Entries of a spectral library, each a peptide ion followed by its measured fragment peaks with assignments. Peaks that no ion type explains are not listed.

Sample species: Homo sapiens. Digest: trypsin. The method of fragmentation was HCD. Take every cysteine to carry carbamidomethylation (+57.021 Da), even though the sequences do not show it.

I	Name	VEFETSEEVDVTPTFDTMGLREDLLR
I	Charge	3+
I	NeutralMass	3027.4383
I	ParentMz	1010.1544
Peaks
102.0554:12 <Imm-E>
120.0811:74 <Imm-F>
175.1191:38 <y1>
201.1235:49 <a2>
229.1184:79 <b2>
249.1227:19 <internal TF>
277.1185:47 <internal EF>
314.1717:41 <internal VDV>
360.1559:14 <internal FET-18>
376.1880:28 <b3>
378.1651:17 <internal FET>
401.2873:37 <y3>
505.2273:13 <b4>
602.3286:33 <y10(2+)>
882.9532:68 <y15(2+)>
932.4861:70 <y16(2+)>
989.9993:100 <y17(2+)>
1039.5354:74 <y18(2+)>
1095.5530:19 <y19-17(2+)>
1104.0541:55 <y19(2+)>
1168.5748:36 <y20(2+)>
1203.6495:17 <y10>
1212.0977:57 <y21(2+)>
1262.6199:49 <y22(2+)>
1327.1432:13 <y23(2+)>
1400.6584:14 <y24(2+)>
END
How sure: 0.99

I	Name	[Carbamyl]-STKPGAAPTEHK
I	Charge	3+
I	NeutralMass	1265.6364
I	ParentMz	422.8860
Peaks
127.0866:37 <internal PG-28>
129.1023:38 <y1-18>
130.0863:15 <y1-17>
143.0818:10 <internal AA>
147.1129:15 <y1>
155.0817:16 <internal PG>
226.1187:36 <internal PGA>
249.0980:8 <internal EH-18>
266.1612:27 <y2-18>
267.1089:12 <internal EH>
284.1719:51 <y2>
297.1558:43 <y5-18(2+)>
306.1612:53 <y5(2+)>
310.1395:9 <internal PTE-18>
328.1504:8 <internal PTE>
341.6790:5 <y6(2+)>
342.1775:25 <b3-18>
343.1624:7 <b3-17>
354.2135:6 <internal KPGA>
360.1879:29 <b3>
368.1569:12 <internal TEH>
395.2034:14 <y3-18>
413.2141:18 <y3>
445.2304:5 <y9-18(2+)>
454.2350:34 <y9(2+)>
465.2090:19 <internal PTEH>
496.2514:17 <b5-18>
514.2624:54 <b5>
567.2916:8 <b6-18>
568.2695:10 <b6-17>
585.2990:13 <b6>
593.3036:21 <y5-18>
611.3149:100 <y5>
682.3537:11 <y6>
753.3889:8 <b8>
810.4106:22 <y8>
907.4648:9 <y9>
END
How sure: 0.99

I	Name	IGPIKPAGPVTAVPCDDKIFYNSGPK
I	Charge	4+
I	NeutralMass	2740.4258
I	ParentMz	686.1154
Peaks
120.0811:11 <Imm-F>
129.1026:29 <y1-18>
136.0755:11 <Imm-Y>
143.1179:7 <a2>
155.0812:10 <internal GP>
171.1131:7 <b2>
173.0918:8 <internal TA>
183.1497:8 <internal PI-28>
211.1438:7 <internal PI>
268.1648:7 <b3>
301.1872:11 <y3>
381.2480:7 <b4>
416.2555:7 <b9(2+)>
488.1449:7 <internal PCDD>
507.3135:11 <b11-18(2+)>
514.2405:14 <y13(3+)>
516.3176:8 <b11(2+)>
665.3257:6 <y6>
722.3320:6 <y12(2+)>
722.8309:7 <y12(2+) iso1>
734.4572:20 <b8>
770.8591:100 <y13(2+)>
812.3956:15 <y7>
820.3951:15 <y14(2+)>
855.9065:6 <y15(2+)>
876.7834:7 <y25(3+)>
877.1224:12 <y25(3+) iso1>
906.4373:18 <y16(2+)>
925.4857:8 <y8>
1117.0497:10 <y21(2+)>
1540.6998:13 <y13>
END
How sure: 0.99

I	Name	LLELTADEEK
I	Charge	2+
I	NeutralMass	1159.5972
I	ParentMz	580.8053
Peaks
129.1041:14 <y1-18>
130.0876:7 <y1-17>
147.1145:13 <y1>
187.0730:3 <internal AD>
187.1457:3 <internal LT-28>
197.1293:6 <internal LT-18>
199.1821:100 <a2>
215.1405:17 <internal LT>
227.1771:63 <b2>
243.1362:25 <internal LE>
258.1472:5 <y2-18>
276.1591:4 <y2>
288.1197:3 <internal TAD>
356.2223:22 <b3>
387.1925:5 <y3-18>
405.2013:5 <y3>
520.2308:7 <y4>
591.2676:19 <y5>
692.3149:45 <y6>
805.3964:37 <y7>
916.4393:13 <y8-18>
917.4288:5 <y8-17>
934.4457:85 <y8>
1047.5294:13 <y9>
END
How sure: 0.99

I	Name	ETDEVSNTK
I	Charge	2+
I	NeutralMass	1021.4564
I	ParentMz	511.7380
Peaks
102.0555:26 <a1>
129.1026:33 <y1-18>
130.0863:14 <y1-17>
147.1130:26 <y1>
199.0713:3 <internal TD-18>
202.0828:5 <internal SN>
203.1026:9 <a2>
213.0870:16 <b2-18>
216.0973:4 <internal NT>
217.0827:14 <internal TD>
230.1499:7 <y2-18>
231.0976:5 <b2>
245.0769:58 <internal DE>
248.1608:26 <y2>
328.1142:20 <b3-18>
344.1456:5 <internal DEV>
345.1766:5 <y3-17>
362.2029:19 <y3>
387.6853:6 <y7-18(2+)>
431.2259:6 <y4-18>
432.2104:7 <y4-17>
449.2359:100 <y4>
457.1565:18 <b4-18>
548.3041:60 <y5>
659.3351:18 <y6-18>
677.3452:21 <y6>
792.3741:33 <y7>
893.4286:4 <y8>
END
How sure: 0.99

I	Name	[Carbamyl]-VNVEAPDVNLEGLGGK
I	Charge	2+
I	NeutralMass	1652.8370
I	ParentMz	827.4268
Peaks
129.1021:8 <y1-18>
141.1023:5 <internal AP-28>
143.0816:34 <b1>
147.1127:10 <y1>
169.0974:6 <internal AP>
186.1237:21 <y2-18>
204.1342:7 <y2>
213.0870:13 <internal PD>
214.1187:35 <internal NV>
228.1338:6 <internal NL>
229.1183:9 <internal VE>
257.1244:100 <b2>
261.1559:15 <y3>
300.1548:8 <internal VEA>
312.1549:8 <internal PDV>
328.1981:22 <a3>
339.1659:5 <b3-17>
343.1610:22 <internal NVE>
356.1927:53 <b3>
374.2404:7 <y4>
397.2078:5 <internal VEAP>
414.1978:7 <internal NVEA>
426.1972:14 <internal PDVN>
431.2609:29 <y5>
485.2350:22 <b4>
539.2812:10 <internal PDVNL>
549.7922:9 <y11(2+)>
560.3034:19 <y6>
668.3240:9 <internal PDVNLE>
673.3866:14 <y7>
787.4311:11 <y8>
886.4969:22 <y9>
1001.5270:8 <y10>
1080.5721:7 <y11-18>
1081.5586:5 <y11-17>
1098.5789:94 <y11>
1169.6151:31 <y12>
1280.6554:6 <y13-18>
1298.6561:22 <y13>
END
How sure: 0.99